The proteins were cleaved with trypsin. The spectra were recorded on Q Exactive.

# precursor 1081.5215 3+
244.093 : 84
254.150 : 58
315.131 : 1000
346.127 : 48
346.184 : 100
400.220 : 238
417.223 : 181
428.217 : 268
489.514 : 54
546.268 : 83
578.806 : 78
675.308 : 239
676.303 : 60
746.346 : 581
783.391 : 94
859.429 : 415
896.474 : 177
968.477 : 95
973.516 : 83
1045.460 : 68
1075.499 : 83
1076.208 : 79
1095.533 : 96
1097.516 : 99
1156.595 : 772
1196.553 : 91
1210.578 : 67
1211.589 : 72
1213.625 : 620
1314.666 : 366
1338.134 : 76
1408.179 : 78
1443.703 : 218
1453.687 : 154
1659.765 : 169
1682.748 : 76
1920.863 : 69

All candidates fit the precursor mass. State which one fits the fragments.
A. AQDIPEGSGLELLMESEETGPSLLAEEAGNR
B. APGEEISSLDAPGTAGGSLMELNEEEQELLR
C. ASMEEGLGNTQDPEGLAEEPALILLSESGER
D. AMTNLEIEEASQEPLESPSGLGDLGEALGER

Selected: A, AQDIPEGSGLELLMESEETGPSLLAEEAGNR. Matching b and y ions: 18 for A, 1 for B, 0 for C and 0 for D.

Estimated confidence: 0.99
Peak identities: [(315.131, "b3"), (1156.595, "y11"), (1213.625, "y12"), (746.346, "y7"), (859.429, "y8"), (1314.666, "y13"), (428.217, "b4"), (675.308, "y6"), (400.220, "a4"), (1443.703, "y14"), (417.223, "y4"), (1659.765, "y16"), (346.184, "y3"), (1097.516, "b11"), (968.477, "b10"), (244.093, "int(QD)"), (546.268, "y5"), (1075.499, "parent-18^3"), (578.806, "y11^2"), (1408.179, "y27^2"), (1211.589, "b12+i"), (1210.578, "b12"), (346.127, "int(ESE)")]